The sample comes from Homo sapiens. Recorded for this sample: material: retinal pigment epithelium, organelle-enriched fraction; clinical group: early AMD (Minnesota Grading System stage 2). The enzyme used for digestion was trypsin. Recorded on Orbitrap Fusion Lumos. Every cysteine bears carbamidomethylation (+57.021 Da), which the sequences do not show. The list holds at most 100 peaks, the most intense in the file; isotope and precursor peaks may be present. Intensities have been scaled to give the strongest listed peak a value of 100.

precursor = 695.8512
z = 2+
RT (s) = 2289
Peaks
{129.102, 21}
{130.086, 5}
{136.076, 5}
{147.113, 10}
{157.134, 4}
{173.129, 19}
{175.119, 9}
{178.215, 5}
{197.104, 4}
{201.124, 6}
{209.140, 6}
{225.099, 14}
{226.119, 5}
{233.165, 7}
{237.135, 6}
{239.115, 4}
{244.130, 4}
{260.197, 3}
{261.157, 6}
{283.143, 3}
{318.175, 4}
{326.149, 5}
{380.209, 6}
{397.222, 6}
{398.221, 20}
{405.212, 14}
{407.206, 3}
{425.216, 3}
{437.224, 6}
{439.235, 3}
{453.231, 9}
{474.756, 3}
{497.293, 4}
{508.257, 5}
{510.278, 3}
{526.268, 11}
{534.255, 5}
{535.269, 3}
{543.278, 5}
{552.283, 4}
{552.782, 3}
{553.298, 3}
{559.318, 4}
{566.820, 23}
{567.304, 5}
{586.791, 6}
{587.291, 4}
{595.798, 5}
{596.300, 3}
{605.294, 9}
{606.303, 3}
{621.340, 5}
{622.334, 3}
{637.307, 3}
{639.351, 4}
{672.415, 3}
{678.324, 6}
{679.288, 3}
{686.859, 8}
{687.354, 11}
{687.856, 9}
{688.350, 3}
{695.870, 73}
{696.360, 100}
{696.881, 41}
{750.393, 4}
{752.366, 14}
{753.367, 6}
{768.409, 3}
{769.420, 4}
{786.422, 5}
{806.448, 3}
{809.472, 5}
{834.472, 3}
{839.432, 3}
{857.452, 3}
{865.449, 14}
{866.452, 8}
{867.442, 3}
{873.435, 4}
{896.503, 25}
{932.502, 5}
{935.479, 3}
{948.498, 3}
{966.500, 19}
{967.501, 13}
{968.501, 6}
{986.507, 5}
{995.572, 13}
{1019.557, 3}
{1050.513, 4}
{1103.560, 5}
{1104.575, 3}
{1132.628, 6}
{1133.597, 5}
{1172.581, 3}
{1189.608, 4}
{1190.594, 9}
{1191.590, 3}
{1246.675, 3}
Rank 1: SLSHTLFAESGNK
Probability correct: 99%
Molecular formula: C60H95N17O21
Protein match: Acylglycerol kinase, mitochondrial (AGK, Q53H12)
Location: 159-171
Observed mass: 1389.688 Da
Specificity: one end was not made by the enzyme
Interpreted peaks:
| m/z | ion |
|---|---|
| 129.102 | y1-H2O |
| 173.129 | a2 |
| 966.500 | y9 |
| 752.366 | y7 |
| 865.449 | y8 |
| 405.212 | y4 |
| 967.501 | y9 M+1 |
| 687.354 | parent-NH3 2+ |
| 526.268 | b5 |
| 147.113 | y1 |
| 605.294 | y6 |
| 687.856 | parent-NH3 2+ M+1 |
| 1190.594 | y11 |
| 866.452 | y8 M+1 |
| 686.859 | parent-H2O 2+ |
| 261.157 | y2 |
| 201.124 | b2 |
| 753.367 | y7 M+1 |
| 397.222 | a4 |
| 586.791 | y11-H2O 2+ |
| 968.501 | y9 M+2 |
| 621.340 | b6-H2O |
| 595.798 | y11 2+ |
| 1103.560 | y10 |
| 508.257 | b5-H2O |
| 543.278 | y10-H2O 2+ |
| 130.086 | y1-NH3 |
| 786.422 | b7 |
| 326.149 | internal-SHT |
| 986.507 | b9 |
| 534.255 | y5 |
| 552.283 | y10 2+ |
| 639.351 | b6 |
| 318.175 | y3 |
| 244.130 | y2-NH3 |
| 587.291 | y11-H2O 2+ M+1 |
| 1191.590 | y11 M+1 |
| 606.303 | y6 M+1 |
| 596.300 | y11 2+ M+1 |
| 474.756 | y9-H2O 2+ |
| 948.498 | y9-H2O |
| 407.206 | b4-H2O |
| 439.235 | internal-LSHT |
| 1172.581 | y11-H2O |
| 552.782 | y10 2+ M+1 |
| 425.216 | b4 |
| 857.452 | b8 |
| 839.432 | b8-H2O |
| 768.409 | b7-H2O |